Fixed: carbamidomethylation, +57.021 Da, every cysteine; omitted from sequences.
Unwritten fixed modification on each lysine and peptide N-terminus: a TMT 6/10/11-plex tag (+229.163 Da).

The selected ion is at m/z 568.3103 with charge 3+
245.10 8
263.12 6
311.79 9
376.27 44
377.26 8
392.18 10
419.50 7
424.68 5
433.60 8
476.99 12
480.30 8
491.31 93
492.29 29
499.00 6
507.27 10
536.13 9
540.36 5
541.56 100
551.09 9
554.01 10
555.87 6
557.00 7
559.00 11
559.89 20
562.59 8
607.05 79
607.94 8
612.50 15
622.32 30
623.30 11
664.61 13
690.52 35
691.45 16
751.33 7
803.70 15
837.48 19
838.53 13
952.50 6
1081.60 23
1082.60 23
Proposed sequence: SIFIFDEMDK
Assignment confidence: low
Competing matches: SLFLFDEMDK (low)
Mass alone cannot separate the I and L versions.
Peak identities (first sequence):
541.56 → b7(2+)
491.31 → y2
607.05 → b8(2+)
376.27 → y1
690.52 → b4
622.32 → y3
492.29 → y2 iso1
1081.60 → b7
837.48 → b5
691.45 → b4 iso1
664.61 → b9(2+)
838.53 → b5 iso1
476.99 → b6(2+)
623.30 → y3 iso1
507.27 → y6(2+)
311.79 → y3(2+)
433.60 → y5(2+)
562.59 → p-H2O(3+)
377.26 → y1 iso1
751.33 → y4
419.50 → b5(2+)
952.50 → b6
424.68 → y5-H2O(2+)

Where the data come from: Sample organism: Homo sapiens. The sample: fraction: 17. Proteins were cut into peptides with trypsin. Instrument = Orbitrap Fusion Lumos; fragmentation = CID. Expect fragment mass errors of up to 0.5 m/z.